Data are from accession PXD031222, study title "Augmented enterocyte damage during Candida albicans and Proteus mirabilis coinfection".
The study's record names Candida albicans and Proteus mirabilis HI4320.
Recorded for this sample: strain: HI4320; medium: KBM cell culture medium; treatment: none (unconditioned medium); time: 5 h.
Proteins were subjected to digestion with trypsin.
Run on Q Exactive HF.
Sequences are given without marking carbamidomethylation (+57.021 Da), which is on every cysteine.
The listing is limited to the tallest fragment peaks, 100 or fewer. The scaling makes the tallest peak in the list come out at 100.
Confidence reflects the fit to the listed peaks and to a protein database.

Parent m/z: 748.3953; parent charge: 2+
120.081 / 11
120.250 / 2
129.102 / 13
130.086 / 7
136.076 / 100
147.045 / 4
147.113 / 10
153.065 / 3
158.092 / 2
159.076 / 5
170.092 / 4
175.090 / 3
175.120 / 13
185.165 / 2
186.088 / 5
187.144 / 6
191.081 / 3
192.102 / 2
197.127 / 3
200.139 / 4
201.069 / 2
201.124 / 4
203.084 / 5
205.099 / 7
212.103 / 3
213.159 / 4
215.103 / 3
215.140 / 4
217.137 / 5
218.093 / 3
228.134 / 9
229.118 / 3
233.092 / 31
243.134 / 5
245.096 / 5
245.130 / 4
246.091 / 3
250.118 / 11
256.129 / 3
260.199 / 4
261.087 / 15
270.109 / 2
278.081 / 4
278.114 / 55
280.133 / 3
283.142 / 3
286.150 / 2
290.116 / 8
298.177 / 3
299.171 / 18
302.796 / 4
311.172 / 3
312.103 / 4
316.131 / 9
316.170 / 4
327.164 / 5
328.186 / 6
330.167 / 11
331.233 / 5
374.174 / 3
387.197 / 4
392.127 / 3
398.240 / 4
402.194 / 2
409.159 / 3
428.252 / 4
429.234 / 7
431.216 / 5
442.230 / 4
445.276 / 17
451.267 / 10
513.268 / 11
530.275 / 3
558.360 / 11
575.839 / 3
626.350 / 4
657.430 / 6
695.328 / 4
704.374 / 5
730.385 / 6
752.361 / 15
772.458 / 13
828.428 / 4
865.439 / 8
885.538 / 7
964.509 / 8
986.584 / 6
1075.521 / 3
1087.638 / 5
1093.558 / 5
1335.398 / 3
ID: YNMTTLDVINAIK
P(correct): 0.99
Other contenders: none found
Mods: none | Molecular formula: C66H110N16O21S | Intensity explained: 59% | Species: Proteus mirabilis | Measured neutral mass: 1494.776 Da | Order not fixed by the main ion series: Y1-N2
Peak identities: 136.076 Imm-Y, 278.114 b2, 299.171 internal INA, 445.276 y4, 261.087 b2-NH3, 772.458 y7, 129.102 y1-H2O, 250.118 a2, 330.167 internal TLD, 558.360 y5, 147.113 y1, 228.134 internal IN, 885.538 y8, 130.086 y1-NH3, 429.234 internal TLDV, 657.430 y6, 986.584 y9, 328.186 internal LDV, 187.144 internal TL-CO, 1087.638 y10, 431.216 internal TTLD, 186.088 internal NA, 331.233 y3, 215.140 internal TL, 398.240 internal VINA, 442.230 internal DVIN, 260.199 y2, 200.139 internal IN-CO, 213.159 internal VI, 201.124 internal LD-CO, 428.252 y4-NH3, 246.091 internal NM, 215.103 internal DV, 229.118 internal LD, 392.127 b3-NH3, 197.127 internal TL-H2O, 409.159 b3, 185.165 internal VI-CO, 158.092 internal NA-CO